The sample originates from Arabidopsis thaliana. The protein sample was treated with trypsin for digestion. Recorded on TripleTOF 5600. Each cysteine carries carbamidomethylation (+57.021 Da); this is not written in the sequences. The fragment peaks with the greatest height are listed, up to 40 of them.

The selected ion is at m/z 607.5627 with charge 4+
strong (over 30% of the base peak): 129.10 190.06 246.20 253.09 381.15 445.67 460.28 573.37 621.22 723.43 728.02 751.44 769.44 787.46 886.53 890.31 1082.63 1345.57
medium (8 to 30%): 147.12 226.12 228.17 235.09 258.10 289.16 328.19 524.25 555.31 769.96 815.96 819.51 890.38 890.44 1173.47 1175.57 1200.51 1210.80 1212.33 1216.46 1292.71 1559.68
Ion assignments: [(460.28, "y4"), (573.37, "y5"), (787.46, "y7"), (886.53, "y8"), (1082.63, "y10"), (769.44, "y14 2+"), (253.09, "b2"), (381.15, "b3"), (445.67, "b8 2+"), (1345.57, "b12"), (728.02, "b20 3+"), (235.09, "b2-H2O"), (621.22, "b6-NH3")]
Hits:
1) DHQEAGHDPTEKPVVVDLVDVK: 0.90
Calculated monoisotopic mass: 2426.2078 Da
Explained intensity: 49%
Bonds covered: 9 of 21
Residues the ladder does not order: D1-H2, E4-D8, P9-K12, P13-V14, V16-D17, V19-D20, V21-K22